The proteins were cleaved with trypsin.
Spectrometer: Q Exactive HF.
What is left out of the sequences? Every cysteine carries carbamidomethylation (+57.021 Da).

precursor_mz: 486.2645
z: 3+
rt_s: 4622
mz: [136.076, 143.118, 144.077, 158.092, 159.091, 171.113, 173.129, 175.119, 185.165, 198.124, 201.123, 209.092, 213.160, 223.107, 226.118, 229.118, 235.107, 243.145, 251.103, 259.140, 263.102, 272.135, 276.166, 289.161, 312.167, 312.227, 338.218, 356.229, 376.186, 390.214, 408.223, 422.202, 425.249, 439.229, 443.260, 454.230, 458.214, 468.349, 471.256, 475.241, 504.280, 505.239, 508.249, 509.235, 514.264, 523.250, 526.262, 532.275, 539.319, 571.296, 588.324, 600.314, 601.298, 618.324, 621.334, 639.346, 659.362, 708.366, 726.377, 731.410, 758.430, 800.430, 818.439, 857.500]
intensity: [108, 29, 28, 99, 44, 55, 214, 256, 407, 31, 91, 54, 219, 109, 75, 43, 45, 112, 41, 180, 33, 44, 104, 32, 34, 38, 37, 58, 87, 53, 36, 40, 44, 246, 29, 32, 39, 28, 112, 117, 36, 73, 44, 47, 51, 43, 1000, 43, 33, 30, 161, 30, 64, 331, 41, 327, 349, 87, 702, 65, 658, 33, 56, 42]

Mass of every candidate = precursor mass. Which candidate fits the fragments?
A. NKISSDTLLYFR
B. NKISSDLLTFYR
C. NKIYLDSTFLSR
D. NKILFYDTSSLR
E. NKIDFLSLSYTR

E fits best. Totals of matched b and y ions: 4 for A, 4 for B, 3 for C, 3 for D and 12 for E.

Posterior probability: 0.99
Assigned peaks:
ion	m/z
y4+	526.262
y6+	726.377
b5+	618.324
y5+	639.346
y1+	175.119
y3+	439.229
internal LS-CO	173.129
y2-NH3+	259.140
b4+	471.256
b2+	243.145
internal SY-CO	223.107
Y immonium	136.076
y2+	276.166
y1-NH3+	158.092
internal LS	201.123
y6-H2O+	708.366
internal IDF	376.186
b2-NH3+	226.118
b6+	731.410
b5-NH3+	601.298
b3+	356.229
b7+	818.439
y4-NH3+	509.235
internal DF-CO	235.107
y4-H2O+	508.249
internal ID	229.118
internal SY	251.103
y5-H2O+	621.334
y3-NH3+	422.202
b3-H2O+	338.218
internal KIDF	504.280
b7-H2O+	800.430
internal DF	263.102
b4-NH3+	454.230
b5-H2O+	600.314
a4+	443.260